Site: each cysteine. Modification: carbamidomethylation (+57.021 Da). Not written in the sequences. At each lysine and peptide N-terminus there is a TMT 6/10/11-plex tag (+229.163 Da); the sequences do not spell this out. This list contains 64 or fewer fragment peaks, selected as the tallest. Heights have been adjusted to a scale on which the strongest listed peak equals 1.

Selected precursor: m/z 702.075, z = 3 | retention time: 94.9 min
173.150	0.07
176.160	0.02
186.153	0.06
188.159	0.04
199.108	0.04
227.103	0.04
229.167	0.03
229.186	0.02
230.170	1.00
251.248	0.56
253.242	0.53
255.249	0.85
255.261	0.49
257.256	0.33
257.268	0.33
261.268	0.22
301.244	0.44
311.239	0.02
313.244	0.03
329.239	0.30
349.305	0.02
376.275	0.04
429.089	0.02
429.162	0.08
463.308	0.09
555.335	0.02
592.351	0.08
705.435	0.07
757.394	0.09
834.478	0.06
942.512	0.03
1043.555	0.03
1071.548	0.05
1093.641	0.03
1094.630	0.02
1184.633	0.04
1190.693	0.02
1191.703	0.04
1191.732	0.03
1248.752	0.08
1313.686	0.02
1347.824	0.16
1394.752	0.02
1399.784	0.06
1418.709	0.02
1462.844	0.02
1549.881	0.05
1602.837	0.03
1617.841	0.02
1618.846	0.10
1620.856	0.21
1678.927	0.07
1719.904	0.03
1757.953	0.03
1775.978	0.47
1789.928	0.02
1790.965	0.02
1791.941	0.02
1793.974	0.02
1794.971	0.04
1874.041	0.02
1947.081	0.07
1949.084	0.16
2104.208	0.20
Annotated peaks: 376.275 -> y1, 463.308 -> y2, 592.351 -> y3, 705.435 -> y4, 834.478 -> y5, 1191.732 -> y6, 1248.752 -> y7, 1347.824 -> y8, 1462.844 -> y9, 1549.881 -> y10, 1678.927 -> y11, 1775.978 -> y12, 329.239 -> b1, 555.335 -> b3, 757.394 -> b5, 1399.784 -> b9, 301.244 -> a1, 2104.208 -> p, 429.162 -> PESD internal, 230.170 -> whole tag
Sequences that fit:
1. VPESDVGKEIESK - 99%
Mods: only the fixed ones
Monoisotopic mass: 2103.2032 Da
Share of listed intensity explained: 41%
Bond coverage: 12 of 12
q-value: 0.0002
Source protein: Eukaryotic translation initiation factor 5A (A0A3Q2D3X4)
Residues: 115-127
Protein's organism: Cyprinodon variegatus
Order taken from the database: none

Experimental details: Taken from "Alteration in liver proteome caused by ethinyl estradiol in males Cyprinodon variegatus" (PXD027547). Sample origin: Cyprinodon variegatus. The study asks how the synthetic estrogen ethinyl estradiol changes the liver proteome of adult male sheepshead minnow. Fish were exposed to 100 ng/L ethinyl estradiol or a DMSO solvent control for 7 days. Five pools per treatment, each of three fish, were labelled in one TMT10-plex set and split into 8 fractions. Sample conditions: run type: fraction series; material: liver; sex: male; TMT mix: 5 ethinyl estradiol 100 ng/L pools and 5 solvent control (DMSO) pools; time: 7 days exposure. Peptides were produced with trypsin as the protease. Note that the instrument was LTQ Orbitrap Elite.